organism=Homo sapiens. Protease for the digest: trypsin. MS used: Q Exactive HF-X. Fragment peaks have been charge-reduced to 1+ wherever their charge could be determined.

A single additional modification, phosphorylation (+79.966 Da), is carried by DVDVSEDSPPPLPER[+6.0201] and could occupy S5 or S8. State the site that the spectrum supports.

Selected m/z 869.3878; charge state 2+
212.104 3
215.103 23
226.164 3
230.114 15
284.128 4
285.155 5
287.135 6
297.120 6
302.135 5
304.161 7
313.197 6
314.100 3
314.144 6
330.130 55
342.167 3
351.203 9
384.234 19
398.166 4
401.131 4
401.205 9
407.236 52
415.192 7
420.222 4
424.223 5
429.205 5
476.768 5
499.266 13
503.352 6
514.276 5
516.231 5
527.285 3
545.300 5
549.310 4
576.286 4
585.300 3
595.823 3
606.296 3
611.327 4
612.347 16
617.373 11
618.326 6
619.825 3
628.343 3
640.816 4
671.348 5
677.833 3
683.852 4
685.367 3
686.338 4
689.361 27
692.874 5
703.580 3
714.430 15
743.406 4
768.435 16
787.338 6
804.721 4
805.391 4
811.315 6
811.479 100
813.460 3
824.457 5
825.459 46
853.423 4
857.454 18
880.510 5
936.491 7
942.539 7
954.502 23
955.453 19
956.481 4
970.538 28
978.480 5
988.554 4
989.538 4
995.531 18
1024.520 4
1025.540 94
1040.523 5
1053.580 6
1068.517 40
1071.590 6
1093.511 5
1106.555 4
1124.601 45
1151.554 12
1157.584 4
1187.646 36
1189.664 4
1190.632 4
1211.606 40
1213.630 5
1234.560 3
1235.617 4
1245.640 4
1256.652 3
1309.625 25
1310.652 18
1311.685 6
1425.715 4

There is a fit between b5 at 516.231, y8 at 978.480 and y9 at 1093.511 and S8, and none between b5 at 516.231, y8 at 978.480 and y9 at 1093.511 and S5. DVDVSEDS[+79.9663]PPPLPER[+6.0201], with S8 as the site.

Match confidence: confident, 99%
Matched peaks: 811.479 is y7, 330.130 is b3, 407.236 is y3, 1211.606 is y11-H3PO4, 215.103 is b2, 995.531 is y9-H3PO4, 714.430 is y6, 617.373 is y5, 401.205 is internal VDVS, 1093.511 is y9, 302.135 is a3, 516.231 is b5, 978.480 is y8